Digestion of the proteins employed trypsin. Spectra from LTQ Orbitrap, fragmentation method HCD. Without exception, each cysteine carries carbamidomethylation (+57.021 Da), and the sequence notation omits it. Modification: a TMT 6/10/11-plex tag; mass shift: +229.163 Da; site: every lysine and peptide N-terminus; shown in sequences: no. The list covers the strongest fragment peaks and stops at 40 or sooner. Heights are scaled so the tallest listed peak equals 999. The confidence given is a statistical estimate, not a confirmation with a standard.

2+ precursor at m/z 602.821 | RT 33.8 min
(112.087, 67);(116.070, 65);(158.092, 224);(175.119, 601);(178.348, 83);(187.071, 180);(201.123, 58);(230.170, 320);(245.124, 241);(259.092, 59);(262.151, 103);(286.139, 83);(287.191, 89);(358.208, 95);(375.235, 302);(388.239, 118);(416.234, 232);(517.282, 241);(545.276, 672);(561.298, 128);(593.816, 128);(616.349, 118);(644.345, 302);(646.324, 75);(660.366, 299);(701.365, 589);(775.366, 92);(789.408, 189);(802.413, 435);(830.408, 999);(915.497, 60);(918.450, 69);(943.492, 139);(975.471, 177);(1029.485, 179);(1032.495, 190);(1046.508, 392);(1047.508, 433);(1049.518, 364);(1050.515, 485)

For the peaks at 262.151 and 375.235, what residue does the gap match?
For a gap of 113.084, the match is leucine or isoleucine (L/I), with residue mass 113.084.

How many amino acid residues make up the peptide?
A total of 9 residues.

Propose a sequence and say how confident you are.
1. GEEVGELSR (99%)

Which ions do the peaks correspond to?
  175.119 y1+
  262.151 y2+
  375.235 y3+
  561.298 y5+
  660.366 y6+
  789.408 y7+
  918.450 y8+
  287.191 b1+
  416.234 b2+
  545.276 b3+
  644.345 b4+
  701.365 b5+
  830.408 b6+
  943.492 b7+
  158.092 y1-NH3+
  245.124 y2-NH3+
  358.208 y3-NH3+
  388.239 a2+
  517.282 a3+
  616.349 a4+
  802.413 a6+
  915.497 a7+
  593.816 precursor-H2O++
  187.071 int(GE)
  201.123 int(LS)
  259.092 int(EE)
  286.139 int(EVG)
  112.087 imm(R-NH3)
  230.170 tag ion

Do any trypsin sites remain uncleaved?
No missed cleavages.

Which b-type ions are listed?
b1, b2, b3, b4, b5, b6 and b7.

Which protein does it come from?
2',3'-cyclic-nucleotide 3'-phosphodiesterase (CNP, P09543, Homo sapiens), residues 361 to 369.